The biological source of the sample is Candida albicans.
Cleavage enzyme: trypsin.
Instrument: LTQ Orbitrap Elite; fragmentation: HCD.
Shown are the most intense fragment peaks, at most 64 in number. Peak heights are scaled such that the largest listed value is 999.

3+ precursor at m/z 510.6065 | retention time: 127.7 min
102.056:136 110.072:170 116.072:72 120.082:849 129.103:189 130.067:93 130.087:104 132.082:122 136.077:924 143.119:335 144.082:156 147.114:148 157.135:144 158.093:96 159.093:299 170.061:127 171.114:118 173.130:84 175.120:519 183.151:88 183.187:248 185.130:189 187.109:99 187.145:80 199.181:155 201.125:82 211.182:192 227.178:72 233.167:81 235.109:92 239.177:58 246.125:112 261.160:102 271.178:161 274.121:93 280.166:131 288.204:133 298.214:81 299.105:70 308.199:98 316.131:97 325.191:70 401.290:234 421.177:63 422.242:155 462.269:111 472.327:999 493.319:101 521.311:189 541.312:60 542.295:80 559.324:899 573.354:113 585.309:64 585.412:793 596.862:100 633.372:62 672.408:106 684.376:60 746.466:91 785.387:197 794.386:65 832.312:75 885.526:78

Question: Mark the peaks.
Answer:
175.120 → y1 +R
288.204 → y2 +I
401.290 → y3 +L
472.327 → y4 +A
585.412 → y5 +I
316.131 → b2 +WE
832.312 → b7
158.093 → y1-NH3
271.178 → y2-NH3
298.214 → int(LIA)
102.056 → imm(E)
159.093 → imm(W)

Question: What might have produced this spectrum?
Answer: WEESENGLIALIR
Certainty: 0.99

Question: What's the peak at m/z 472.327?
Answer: The peak at m/z 472.327 is the ion y4, which here means the last 4 residues (ALIR), charge 1+.